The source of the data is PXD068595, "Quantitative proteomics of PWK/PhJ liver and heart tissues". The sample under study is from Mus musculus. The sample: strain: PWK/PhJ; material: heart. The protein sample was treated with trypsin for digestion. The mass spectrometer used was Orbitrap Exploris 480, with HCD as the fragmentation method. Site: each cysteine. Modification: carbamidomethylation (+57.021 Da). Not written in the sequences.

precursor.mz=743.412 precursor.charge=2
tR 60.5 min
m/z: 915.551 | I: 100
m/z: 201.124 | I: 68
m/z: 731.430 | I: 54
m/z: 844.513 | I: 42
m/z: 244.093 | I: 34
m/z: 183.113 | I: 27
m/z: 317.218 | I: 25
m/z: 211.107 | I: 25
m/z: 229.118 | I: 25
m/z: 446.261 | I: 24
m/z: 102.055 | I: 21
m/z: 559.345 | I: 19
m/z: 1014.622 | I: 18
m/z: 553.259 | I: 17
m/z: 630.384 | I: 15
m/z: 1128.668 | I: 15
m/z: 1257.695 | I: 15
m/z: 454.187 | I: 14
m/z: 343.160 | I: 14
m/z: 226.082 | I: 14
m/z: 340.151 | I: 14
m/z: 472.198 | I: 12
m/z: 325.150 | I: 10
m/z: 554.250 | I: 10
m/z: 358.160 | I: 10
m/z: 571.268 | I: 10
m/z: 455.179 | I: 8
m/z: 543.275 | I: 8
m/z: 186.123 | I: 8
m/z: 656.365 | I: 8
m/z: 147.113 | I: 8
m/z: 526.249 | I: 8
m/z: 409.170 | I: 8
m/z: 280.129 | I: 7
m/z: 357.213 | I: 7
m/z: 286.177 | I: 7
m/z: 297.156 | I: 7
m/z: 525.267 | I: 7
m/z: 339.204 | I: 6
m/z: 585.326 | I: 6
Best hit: EVENVAITALEGLK - 99%
Mods: none
Formula: C65H112N16O23
Explained intensity: 84%
From protein: Creatine kinase S-type, mitochondrial (Ckmt2, Q6P8J7)
Protein positions: 187-200
Protein's organism: Mus musculus
Neutral mass: 1484.809 Da
Order not shown by the fragments: E1-V2, G12-L13
Peaks accounted for:
| m/z | ion |
|---|---|
| 147.113 | y1 |
| 317.218 | y3 |
| 446.261 | y4 |
| 559.345 | y5 |
| 630.384 | y6 |
| 731.430 | y7 |
| 844.513 | y8 |
| 915.551 | y9 |
| 1014.622 | y10 |
| 1128.668 | y11 |
| 1257.695 | y12 |
| 229.118 | b2 |
| 358.160 | b3 |
| 571.268 | b5 |
| 357.213 | y7-H2O(2+) |
| 211.107 | b2-H2O |
| 340.151 | b3-H2O |
| 455.179 | b4-NH3 |
| 553.259 | b5-H2O |
| 554.250 | b5-NH3 |
| 102.055 | a1 |
| 201.124 | a2 |
| 543.275 | a5 |
| 226.082 | internal EN-H2O |
| 244.093 | internal EN |
| 286.177 | internal AIT |
| 325.150 | internal VEN-H2O |
| 343.160 | internal VEN |